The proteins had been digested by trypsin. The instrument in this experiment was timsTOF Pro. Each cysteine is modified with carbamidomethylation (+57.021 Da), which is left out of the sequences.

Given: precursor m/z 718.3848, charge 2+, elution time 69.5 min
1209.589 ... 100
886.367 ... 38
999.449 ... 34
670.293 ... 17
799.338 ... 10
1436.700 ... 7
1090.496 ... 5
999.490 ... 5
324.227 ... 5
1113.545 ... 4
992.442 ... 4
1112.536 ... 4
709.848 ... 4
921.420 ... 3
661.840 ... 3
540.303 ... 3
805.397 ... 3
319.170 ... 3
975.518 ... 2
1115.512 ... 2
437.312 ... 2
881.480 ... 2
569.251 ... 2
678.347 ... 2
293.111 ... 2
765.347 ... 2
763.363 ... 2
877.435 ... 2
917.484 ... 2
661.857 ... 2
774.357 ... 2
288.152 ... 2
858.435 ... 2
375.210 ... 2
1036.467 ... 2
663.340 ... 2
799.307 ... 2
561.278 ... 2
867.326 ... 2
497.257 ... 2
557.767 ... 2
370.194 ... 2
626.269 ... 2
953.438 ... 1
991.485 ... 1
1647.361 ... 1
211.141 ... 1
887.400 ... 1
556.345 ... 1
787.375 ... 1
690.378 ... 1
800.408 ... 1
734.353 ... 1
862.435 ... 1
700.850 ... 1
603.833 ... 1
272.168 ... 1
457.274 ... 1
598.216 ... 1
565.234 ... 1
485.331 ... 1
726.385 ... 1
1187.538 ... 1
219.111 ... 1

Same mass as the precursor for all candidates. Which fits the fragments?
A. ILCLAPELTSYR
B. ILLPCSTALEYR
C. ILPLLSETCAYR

Which one? C, ILPLLSETCAYR. Match counts for b and y ions: 2 for A, 4 for B and 10 for C.

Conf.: very strong
Ion assignments:
b3: 324.227
b4: 437.312
int PLLSE: 540.303
y4: 569.251
y11^2: 661.840
y5: 670.293
y6: 799.338
y7: 886.367
y8: 999.449
y9: 1112.536
y9 iso1: 1113.545
y10: 1209.589